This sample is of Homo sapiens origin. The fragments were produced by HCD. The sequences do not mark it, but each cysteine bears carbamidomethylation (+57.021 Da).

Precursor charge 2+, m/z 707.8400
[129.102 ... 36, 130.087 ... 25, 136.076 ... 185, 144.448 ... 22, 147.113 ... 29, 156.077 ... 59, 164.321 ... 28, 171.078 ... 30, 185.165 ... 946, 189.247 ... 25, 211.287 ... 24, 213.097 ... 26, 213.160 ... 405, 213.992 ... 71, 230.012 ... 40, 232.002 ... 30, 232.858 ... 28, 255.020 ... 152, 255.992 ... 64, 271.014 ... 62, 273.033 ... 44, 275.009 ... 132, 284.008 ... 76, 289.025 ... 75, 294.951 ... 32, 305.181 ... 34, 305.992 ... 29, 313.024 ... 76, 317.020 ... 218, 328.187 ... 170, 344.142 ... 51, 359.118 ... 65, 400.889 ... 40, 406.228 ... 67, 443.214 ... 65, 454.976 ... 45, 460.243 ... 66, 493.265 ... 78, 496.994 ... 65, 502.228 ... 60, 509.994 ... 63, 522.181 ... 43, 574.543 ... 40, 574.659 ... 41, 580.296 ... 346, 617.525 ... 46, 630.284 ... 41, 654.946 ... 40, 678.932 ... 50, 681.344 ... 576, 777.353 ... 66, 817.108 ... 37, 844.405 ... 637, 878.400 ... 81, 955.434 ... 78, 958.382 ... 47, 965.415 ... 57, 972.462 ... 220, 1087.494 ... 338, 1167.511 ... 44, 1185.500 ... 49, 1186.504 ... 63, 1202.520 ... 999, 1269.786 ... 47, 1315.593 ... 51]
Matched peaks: y1-H2O+ at 129.102 | y1-NH3+ at 130.087 | Imm-Y at 136.076 | y1+ at 147.113 | a2+ at 185.165 | b2+ at 213.160 | y3+ at 305.181 | b3+ at 328.187 | internal-DDQ at 359.118 | y4+ at 406.228 | b4+ at 443.214 | y5+ at 493.265 | internal-DDQY at 522.181 | y6+ at 580.296 | y7+ at 681.344 | y8+ at 844.405 | y9-NH3+ at 955.434 | y9+ at 972.462 | y10+ at 1087.494 | b11+ at 1167.511 | y11-NH3+ at 1185.500 | y11-NH3+ iso1 at 1186.504 | y11+ at 1202.520 | y12+ at 1315.593
Possible peptides:
1. VLDDQYTSSTGTK (prob. 0.99)
PTMs: none | Calculated monoisotopic mass: 1413.6624 Da | Matched intensity: 70% | Backbone bonds with an ion: 12 of 12 | Taxon: Homo sapiens | Neutral mass: 1413.665 Da